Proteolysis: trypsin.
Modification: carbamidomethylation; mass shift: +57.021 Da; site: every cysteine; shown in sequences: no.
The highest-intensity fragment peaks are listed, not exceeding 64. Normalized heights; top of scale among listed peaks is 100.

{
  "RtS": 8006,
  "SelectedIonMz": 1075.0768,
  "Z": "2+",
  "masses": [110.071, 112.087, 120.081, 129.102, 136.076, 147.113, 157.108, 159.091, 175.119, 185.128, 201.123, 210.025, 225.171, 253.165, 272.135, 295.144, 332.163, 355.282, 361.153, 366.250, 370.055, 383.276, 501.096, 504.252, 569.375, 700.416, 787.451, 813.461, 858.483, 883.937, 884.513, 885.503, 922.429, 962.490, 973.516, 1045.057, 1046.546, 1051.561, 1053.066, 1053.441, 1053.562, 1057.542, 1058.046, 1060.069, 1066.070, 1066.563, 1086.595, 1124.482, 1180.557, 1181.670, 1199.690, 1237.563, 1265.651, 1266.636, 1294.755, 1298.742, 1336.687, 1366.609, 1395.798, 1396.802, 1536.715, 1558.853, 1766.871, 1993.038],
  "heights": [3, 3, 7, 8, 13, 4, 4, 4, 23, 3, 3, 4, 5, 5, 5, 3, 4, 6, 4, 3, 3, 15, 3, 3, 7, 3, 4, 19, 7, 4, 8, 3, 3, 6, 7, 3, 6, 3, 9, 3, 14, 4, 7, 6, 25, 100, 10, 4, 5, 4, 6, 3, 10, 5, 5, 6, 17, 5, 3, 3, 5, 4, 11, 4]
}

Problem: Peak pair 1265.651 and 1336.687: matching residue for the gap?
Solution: Taking the difference yields 71.036, in agreement with alanine (A), residue mass 71.037.

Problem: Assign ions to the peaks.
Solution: 1066.563 parent-NH3++; 1066.070 parent-H2O++; 175.119 y1+; 813.461 b7+; 1336.687 y12+; 383.276 b3+; 136.076 Y immonium; 1766.871 y16+; 1265.651 y11+; 120.081 F immonium; 355.282 a3+; 272.135 y2-NH3+; 253.165 b2-NH3+; 1294.755 b12+; 1181.670 b11+; 883.937 y16++; 157.108 y1-H2O+; 1993.038 y18+; 1558.853 b14+; 1051.561 b10-NH3+; 201.123 internal SI; 1396.802 b13+ M+1; 504.252 y4+; 112.087 R-NH3 immonium; 1395.798 b13+; 366.250 b3-NH3+

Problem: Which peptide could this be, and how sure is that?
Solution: RLIPGFEAPSILTYSSQNR, 99%

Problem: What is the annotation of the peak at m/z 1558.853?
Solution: The ion at m/z 1558.853 is b14+, corresponding to the first 14 residues (RLIPGFEAPSILTY), charge 1+.